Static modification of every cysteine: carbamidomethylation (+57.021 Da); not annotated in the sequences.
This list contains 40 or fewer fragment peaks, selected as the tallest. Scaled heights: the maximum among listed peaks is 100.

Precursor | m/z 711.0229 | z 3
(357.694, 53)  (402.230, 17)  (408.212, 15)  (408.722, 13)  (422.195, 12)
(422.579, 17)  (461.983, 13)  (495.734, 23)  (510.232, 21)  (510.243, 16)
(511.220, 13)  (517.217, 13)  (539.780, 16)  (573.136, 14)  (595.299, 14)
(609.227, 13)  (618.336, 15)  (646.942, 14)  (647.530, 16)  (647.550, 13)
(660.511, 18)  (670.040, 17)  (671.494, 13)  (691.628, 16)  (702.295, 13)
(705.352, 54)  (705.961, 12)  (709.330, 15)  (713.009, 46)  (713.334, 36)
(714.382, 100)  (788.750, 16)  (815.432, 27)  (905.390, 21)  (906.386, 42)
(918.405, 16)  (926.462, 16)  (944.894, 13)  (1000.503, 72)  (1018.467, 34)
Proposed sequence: DPCPHLGQILGQTPQNLSR (confidence 0.90)
Modified residues: only the fixed ones
Chemical formula: C90H147N29O29S
Error: -8.0 ppm
Matched intensity: 45%
Backbone bonds with an ion: 5 of 18
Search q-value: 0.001
Residues the ladder does not order: D1-Q8, G11-Q12, P14-R19
Peak identities: 357.69 = y6(2+), 408.21 = y7(2+), 702.30 = b6-H2O, 705.35 = parent-NH3(3+), 709.33 = b13(2+), 714.38 = y6, 815.43 = y7, 905.39 = b8, 926.46 = y8-NH3, 1000.50 = y9, 1018.47 = b9

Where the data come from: Sample conditions: organism: Macaca fascicularis; material: sperm. Digestion was done with trypsin. The instrument used was timsTOF Pro.